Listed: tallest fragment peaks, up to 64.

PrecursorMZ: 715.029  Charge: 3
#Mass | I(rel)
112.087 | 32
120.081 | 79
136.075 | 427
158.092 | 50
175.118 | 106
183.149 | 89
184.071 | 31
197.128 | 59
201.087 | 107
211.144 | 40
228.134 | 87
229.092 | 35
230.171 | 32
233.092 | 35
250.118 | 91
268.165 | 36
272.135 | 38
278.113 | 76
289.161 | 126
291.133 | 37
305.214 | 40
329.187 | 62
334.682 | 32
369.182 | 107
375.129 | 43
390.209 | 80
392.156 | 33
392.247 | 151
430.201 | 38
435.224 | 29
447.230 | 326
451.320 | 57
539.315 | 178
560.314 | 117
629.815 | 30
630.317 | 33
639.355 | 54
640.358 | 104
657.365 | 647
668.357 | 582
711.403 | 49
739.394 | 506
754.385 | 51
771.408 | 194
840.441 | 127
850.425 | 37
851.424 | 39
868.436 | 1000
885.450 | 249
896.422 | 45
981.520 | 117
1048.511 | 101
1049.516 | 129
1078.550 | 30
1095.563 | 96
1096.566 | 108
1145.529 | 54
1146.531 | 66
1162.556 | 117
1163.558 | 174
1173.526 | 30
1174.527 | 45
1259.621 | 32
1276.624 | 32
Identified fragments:
- y1, 175.12
- y3, 289.16
- y4, 390.21
- y5, 447.23
- y6, 560.31
- y7, 657.37
- y7(2+), 329.19
- y8, 771.41
- y9, 885.45
- y10, 1048.51
- y11, 1162.56
- b1, 392.25
- b2, 539.32
- b3, 668.36
- b4, 739.39
- b5, 868.44
- b6, 981.52
- b7, 1095.56
- y1-NH3, 158.09
- y3-NH3, 272.14
- y5-NH3, 430.20
- y7-H2O, 639.36
- y8-NH3, 754.39
- y11-NH3, 1145.53
- y12-NH3(2+), 629.82
- b5-H2O, 850.43
- a3, 640.36
- a4, 711.40
- a5, 840.44
- int. PL-CO, 183.15
- int. EA, 201.09
- int. PL, 211.14
- int. IN, 228.13
- int. NN, 229.09
- int. NY-CO, 250.12
- int. PLG, 268.17
- int. NY, 278.11
- int. NYN, 392.16
- R-NH3 immonium, 112.09
- F immonium, 120.08
- Y immonium, 136.08
- tag ion, 305.21
- y12-NH3(2+) M+1, 630.32
- b5-H2O M+1, 851.42
- y10 M+1, 1049.52
- b7 M+1, 1096.57
- y11-NH3 M+1, 1146.53
Ranked matches:
1. (tmtpro)-SFEAEINYNNPLGTGGR	0.99
Chemical formula: C87[13C]7H144N24[15N]2O31 | Calculated mass: 2142.0666 Da | Intensity explained: 89% | Bond coverage: 15 of 16 | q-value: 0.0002 | Protein: Ubiquitin carboxyl-terminal hydrolase 19 (USP19, O94966) | Species: Homo sapiens | Neutral mass: 2142.065 Da

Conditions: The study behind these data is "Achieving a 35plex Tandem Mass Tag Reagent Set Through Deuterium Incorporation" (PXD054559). This sample is of Homo sapiens origin. Sample details: material: cells. Protease for the digest: trypsin. For these spectra the fragmentation method was HCD.